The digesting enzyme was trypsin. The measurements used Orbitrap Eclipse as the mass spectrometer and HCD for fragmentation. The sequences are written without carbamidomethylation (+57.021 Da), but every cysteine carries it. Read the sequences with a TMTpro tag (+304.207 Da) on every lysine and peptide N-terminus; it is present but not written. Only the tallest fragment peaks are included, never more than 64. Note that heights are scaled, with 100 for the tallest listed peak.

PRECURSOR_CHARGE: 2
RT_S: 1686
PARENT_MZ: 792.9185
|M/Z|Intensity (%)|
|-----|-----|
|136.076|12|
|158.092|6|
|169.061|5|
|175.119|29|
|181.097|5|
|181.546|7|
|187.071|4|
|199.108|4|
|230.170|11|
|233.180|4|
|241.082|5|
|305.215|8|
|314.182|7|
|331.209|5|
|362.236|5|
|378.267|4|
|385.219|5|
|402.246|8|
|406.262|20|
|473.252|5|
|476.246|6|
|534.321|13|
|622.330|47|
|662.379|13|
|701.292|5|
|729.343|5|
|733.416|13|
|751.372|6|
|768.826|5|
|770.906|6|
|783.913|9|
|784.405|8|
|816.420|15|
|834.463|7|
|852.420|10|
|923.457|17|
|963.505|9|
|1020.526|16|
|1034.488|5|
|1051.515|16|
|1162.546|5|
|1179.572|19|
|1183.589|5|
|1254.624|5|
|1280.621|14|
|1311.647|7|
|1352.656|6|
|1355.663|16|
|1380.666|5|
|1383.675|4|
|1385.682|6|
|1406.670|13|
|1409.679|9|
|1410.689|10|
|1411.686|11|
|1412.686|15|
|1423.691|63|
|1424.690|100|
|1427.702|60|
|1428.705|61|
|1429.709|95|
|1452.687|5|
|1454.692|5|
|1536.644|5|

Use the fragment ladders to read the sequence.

The 2+ precursor at m/z 792.9185 corresponds to a neutral mass of 1583.822 Da.

y ions: C-terminus first, starting mass water plus a proton (19.018):
y1 175.119: +156.101 = R
y? 331.209: +156.090 = a mass that would fit R, or G + V
y? 402.246: +71.037 = A
y? 622.330: +220.084 = a mass that would fit G + Y
y? 751.372: +129.042 = E
y? 852.420: +101.048 = T
y? 923.457: +71.037 = A
y? 1051.515: +128.058 = Q
y? 1179.572: +128.057 = Q
Whole peptide (MH+) minus the last y ion: 405.26 = T with the terminal +304.21

The b-ion series, read from the N-terminus, with a start of 1.007 (one proton):
b1 406.262: +405.255 = T with the terminal +304.21
b2 534.321: +128.059 = Q
b3 662.379: +128.058 = Q
b4 733.416: +71.037 = A
b5 834.463: +101.047 = T
b6 963.505: +129.042 = E
b7 1020.526: +57.021 = G
b8 1183.589: +163.063 = Y
b9 1254.624: +71.035 = A
b10 1311.647: +57.023 = G
The gap from the last b ion to the whole peptide (MH+, less water) is 255.17, which corresponds to a mass that would fit R + V

Between the cleavages of b 1311.647 and y 175.119, by the precursor mass: 99.07 = V

The matching peptide is TQQATEGYAGVR; 1583.823 Da is its calculated mass.

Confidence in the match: confident
Peak identities: immonium Y = 136.076; y1-NH3 = 158.092; y1 = 175.119; whole tag = 305.215; y3-NH3 = 314.182; y3 = 331.209; a1 = 378.267; y4-NH3 = 385.219; y4 = 402.246; b1 = 406.262; b2 = 534.321; y6 = 622.330; b3 = 662.379; b4 = 733.416; y7 = 751.372; p-H2O^2 = 783.913; p-NH3^2 = 784.405; b5 = 834.463; y8 = 852.420; y9 = 923.457; b6 = 963.505; b7 = 1020.526; y10-NH3 = 1034.488; y10 = 1051.515; y11-NH3 = 1162.546; y11 = 1179.572; b8 = 1183.589; b9 = 1254.624; b10 = 1311.647